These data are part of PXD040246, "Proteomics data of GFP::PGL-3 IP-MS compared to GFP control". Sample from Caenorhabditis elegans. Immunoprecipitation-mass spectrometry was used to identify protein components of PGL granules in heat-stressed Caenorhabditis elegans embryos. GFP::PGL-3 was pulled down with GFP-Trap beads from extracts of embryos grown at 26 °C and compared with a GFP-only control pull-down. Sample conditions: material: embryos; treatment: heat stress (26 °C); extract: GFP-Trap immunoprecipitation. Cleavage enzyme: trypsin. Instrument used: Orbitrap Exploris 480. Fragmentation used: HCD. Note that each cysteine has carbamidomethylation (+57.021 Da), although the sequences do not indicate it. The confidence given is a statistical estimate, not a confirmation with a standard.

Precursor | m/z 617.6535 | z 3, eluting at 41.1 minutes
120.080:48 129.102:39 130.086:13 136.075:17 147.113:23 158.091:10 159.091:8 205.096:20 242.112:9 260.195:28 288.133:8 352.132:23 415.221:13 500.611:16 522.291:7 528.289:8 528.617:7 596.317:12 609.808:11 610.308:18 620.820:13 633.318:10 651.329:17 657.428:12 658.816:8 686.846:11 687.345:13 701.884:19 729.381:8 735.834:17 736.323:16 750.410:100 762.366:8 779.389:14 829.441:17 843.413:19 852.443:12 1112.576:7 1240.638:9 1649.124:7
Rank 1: FGM[+15.9949]PPTRFEN[+0.9840]GIVQIK
Confidence: strong, 85%
Not ruled out: something unlisted (very weak, 15%)
PTMs: oxidation on M3 and deamidation on N10
Theoretical neutral mass: 1849.9397 Da
Error: -0.5 ppm
Intensity explained: 55%
Bond coverage: 7 of 15
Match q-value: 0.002
Protein: Uncharacterized protein (C08F8.3, S6FN37)
Location: 100-115
Assignments: 120.080 (immonium F); 129.102 (y1-H2O); 130.086 (y1-NH3); 147.113 (y1); 205.096 (b2); 260.195 (y2); 288.133 (b3-CH4SO); 352.132 (b3); 500.611 (y13^3); 596.317 (parent-CH4SO^3); 657.428 (y6); 701.884 (y12^2); 750.410 (y13^2); 852.443 (y15^2)